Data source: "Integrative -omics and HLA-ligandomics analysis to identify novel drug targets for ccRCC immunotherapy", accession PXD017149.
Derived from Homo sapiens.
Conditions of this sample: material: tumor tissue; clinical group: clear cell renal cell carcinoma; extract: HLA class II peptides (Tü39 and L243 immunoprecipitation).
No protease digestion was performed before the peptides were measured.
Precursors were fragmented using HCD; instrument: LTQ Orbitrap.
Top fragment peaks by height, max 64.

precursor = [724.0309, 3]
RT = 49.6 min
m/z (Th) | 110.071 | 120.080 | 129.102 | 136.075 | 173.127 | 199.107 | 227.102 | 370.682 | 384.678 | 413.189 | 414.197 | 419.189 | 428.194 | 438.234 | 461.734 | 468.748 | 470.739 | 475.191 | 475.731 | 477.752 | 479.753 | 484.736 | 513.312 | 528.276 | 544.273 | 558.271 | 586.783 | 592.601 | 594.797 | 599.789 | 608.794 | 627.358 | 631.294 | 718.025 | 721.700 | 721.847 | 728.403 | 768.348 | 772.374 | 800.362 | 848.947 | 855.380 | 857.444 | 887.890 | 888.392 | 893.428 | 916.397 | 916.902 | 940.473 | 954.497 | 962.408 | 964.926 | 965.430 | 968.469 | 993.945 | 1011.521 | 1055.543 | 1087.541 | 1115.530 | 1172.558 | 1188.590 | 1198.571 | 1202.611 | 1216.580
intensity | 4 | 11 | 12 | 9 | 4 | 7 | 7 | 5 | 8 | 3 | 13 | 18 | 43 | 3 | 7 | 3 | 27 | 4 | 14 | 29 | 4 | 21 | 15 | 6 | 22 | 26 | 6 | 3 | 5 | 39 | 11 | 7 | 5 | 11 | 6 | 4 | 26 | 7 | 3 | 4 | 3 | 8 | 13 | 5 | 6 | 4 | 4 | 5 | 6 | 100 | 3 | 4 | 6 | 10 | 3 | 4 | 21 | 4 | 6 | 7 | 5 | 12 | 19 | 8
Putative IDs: {"[Gln->pyro-Glu]-QEPHRHSIFTPETNPRAGL": "firm, 99%"}
Modifications: cyclisation to pyroglutamate on the N-terminus
Formula: C95H144N30O29
Error: -0.3 ppm
Explained intensity: 74%
Cleavages seen: 11 of 18
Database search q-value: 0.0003
From protein: Plasminogen (PLG, P00747)
Protein positions: 508-526
Observed mass: 2169.071 Da
Labelled peaks:
110.07  immonium H
120.08  immonium F
199.11  int TP
227.10  int EP
384.68  b_6^2
419.19  b_7-18^2
428.19  b_7^2
468.75  y_9-18^2
475.19  b_4
475.73  b_8-18^2
477.75  y_9^2
484.74  b_8^2
513.31  y_5
528.28  y_10^2
558.27  b_9^2
599.79  b_10-18^2
608.79  b_10^2
627.36  y_6
631.29  b_5
718.03  p-18^3
721.85  b_12^2
728.40  y_7
768.35  b_6
855.38  b_7
857.44  y_8
940.47  a_8
954.50  y_9
968.47  b_8
1055.54  y_10
1087.54  a_9
1115.53  b_9
1188.59  a_10
1198.57  b_10-18
1202.61  y_11
1216.58  b_10